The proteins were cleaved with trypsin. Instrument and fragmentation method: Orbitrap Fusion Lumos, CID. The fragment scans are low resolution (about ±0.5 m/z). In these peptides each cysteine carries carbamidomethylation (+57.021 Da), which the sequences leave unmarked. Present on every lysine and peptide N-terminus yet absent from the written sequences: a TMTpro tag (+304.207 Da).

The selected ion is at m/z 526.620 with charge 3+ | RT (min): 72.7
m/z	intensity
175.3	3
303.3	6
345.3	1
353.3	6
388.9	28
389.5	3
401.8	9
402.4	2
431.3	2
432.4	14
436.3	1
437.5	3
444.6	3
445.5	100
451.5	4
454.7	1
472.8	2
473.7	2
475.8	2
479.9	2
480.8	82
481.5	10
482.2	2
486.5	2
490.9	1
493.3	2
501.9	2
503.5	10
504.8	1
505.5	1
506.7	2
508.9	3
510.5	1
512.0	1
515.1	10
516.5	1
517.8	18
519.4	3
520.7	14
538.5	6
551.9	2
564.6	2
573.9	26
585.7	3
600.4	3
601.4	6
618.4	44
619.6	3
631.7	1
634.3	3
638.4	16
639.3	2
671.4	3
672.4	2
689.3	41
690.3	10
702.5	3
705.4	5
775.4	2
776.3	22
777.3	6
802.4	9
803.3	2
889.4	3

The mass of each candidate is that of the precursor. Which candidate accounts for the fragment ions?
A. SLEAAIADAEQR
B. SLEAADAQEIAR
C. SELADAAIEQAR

Option A: SLEAAIADAEQR. Looking at matched b and y ions, we get 16 for A, 9 for B and 6 for C.

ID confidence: confident, 99%
Labelled peaks: y1 = 175.3, y2 = 303.3, b5(2+) = 388.9, y7(2+) = 401.8, y3 = 432.4, y8(2+) = 437.5, b6(2+) = 445.5, y9(2+) = 472.8, b7(2+) = 480.8, y4 = 503.5, precursor-18(3+) = 520.7, b8(2+) = 538.5, b9(2+) = 573.9, y5-18 = 600.4, y5-17 = 601.4, y5 = 618.4, b3 = 634.3, b10(2+) = 638.4, y6-18 = 671.4, y6 = 689.3, y6 13C = 690.3, b11(2+) = 702.5, b4 = 705.4, b5 = 776.3, b5 13C = 777.3, y7 = 802.4, y7 13C = 803.3, b6 = 889.4